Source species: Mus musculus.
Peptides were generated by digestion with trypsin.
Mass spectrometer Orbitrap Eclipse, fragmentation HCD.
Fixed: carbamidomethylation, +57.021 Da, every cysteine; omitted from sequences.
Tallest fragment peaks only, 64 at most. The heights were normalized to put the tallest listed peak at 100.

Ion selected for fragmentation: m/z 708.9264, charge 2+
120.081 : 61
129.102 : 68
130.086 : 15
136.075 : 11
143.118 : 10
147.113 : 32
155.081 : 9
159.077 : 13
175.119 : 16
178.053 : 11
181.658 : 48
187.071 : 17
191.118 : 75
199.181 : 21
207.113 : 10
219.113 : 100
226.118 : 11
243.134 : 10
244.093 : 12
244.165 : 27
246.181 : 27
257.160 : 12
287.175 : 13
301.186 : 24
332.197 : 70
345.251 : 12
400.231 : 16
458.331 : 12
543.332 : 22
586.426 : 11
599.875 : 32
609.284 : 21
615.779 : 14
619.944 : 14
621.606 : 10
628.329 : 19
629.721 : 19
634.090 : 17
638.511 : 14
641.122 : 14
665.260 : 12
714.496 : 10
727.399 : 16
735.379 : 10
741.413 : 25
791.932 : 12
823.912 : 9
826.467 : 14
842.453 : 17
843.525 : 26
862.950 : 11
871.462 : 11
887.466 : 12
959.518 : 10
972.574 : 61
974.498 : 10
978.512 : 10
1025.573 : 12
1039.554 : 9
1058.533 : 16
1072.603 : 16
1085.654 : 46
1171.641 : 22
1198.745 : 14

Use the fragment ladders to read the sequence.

The neutral mass is 1415.838 Da for the 2+ precursor at m/z 708.9264.

y ladder, starting at 19.018 for water plus a proton, read from the C-terminus:
y1 147.113: +128.095 = K
y2 246.181: +99.068 = V
y3 345.251: +99.070 = V
y4 458.331: +113.080 = L/I
y5 586.426: +128.095 = K
y6 714.496: +128.070 = Q
y7 843.525: +129.029 = E
y8 972.574: +129.049 = E
y9 1085.654: +113.080 = L/I
y10 1198.745: +113.091 = L/I
Taking the last y ion from MH+ leaves 218.10 = a gap (could be A + F, in either order)

From the N-terminus, the b series, with one proton (1.007) as its origin:
b2 219.113: +218.106 = a gap (could be A + F, in either order)
b3 332.197: +113.084 = L/I
b(n) 959.518: +627.321 = an open gap
b(n) 1072.603: +113.085 = L/I
MH+ less water exceeds the last b ion by 326.23, corresponding to an open gap

Result: [218.106 Da]LLEEQKLVVK, incomplete where a mass is shown. I and L are not distinguished.

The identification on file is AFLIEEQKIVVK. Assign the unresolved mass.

The gap of 218.106 is AF, calculated 218.106.
Whole peptide: calculated 1415.839 Da, measured 1415.838.

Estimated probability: 99%
Interpreted peaks: y1 (147.113); y2 (246.181); y3 (345.251); y4 (458.331); y5 (586.426); y6 (714.496); y7 (843.525); y8 (972.574); y9 (1085.654); y9^2 (543.332); y10 (1198.745); y10^2 (599.875); b2 (219.113); b3 (332.197); b8 (959.518); b9 (1072.603); y1-H2O (129.102); y1-NH3 (130.086); a2 (191.118); internal IE (243.134); internal QK (257.160); imm F (120.081)